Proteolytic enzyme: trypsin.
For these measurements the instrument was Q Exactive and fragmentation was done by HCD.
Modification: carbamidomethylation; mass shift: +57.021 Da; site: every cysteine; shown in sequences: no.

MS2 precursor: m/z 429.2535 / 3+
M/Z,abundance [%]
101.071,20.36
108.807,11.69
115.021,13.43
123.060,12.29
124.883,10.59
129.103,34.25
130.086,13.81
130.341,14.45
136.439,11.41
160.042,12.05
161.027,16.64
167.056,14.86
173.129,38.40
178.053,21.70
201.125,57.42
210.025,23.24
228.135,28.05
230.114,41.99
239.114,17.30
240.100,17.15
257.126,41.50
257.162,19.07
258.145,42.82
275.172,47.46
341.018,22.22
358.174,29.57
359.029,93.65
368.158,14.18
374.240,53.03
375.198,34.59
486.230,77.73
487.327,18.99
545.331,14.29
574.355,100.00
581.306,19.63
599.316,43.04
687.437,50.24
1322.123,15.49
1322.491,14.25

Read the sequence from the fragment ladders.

The 3+ precursor ion, m/z 429.2535, has neutral mass 1284.739 Da.

y ions in order from the C-terminus, measured from water plus a proton (19.018):
y2 275.172: +256.154 = a gap consistent with K + Q
y3 374.240: +99.068 = V
y4 487.327: +113.087 = L/I
y5 574.355: +87.028 = S
y6 687.437: +113.082 = L/I
Going from the last y ion to the whole peptide (MH+): 598.31 = a gap (residues unknown)

b fragments, read from the N-terminus, starting with one proton (1.007):
b2 230.114: +229.107 = a gap consistent with Q + T
b3 358.174: +128.060 = Q
b4 486.230: +128.056 = Q
b5 599.316: +113.086 = L/I

What the steps support is <229.107>QQLLSLV<256.154>; they leave the rest open. Each L may be isoleucine.

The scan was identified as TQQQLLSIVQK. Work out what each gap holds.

229.107 = TQ (calculated 229.106)
256.154 = QK (calculated 256.154)
Peptide mass: 1284.740 Da (calculated).

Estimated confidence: firm, 99%
Assignments: y2 at 275.172 | y3 at 374.240 | y4 at 487.327 | y5 at 574.355 | y6 at 687.437 | b2 at 230.114 | b3 at 358.174 | b4 at 486.230 | b5 at 599.316 | y1-H2O at 129.103 | y1-NH3 at 130.086 | y2-H2O at 257.162 | y2-NH3 at 258.145 | b5-H2O at 581.306 | internal LS-CO at 173.129 | internal LS at 201.125 | internal VQ at 228.135 | internal QQ at 257.126 | immonium Q at 101.071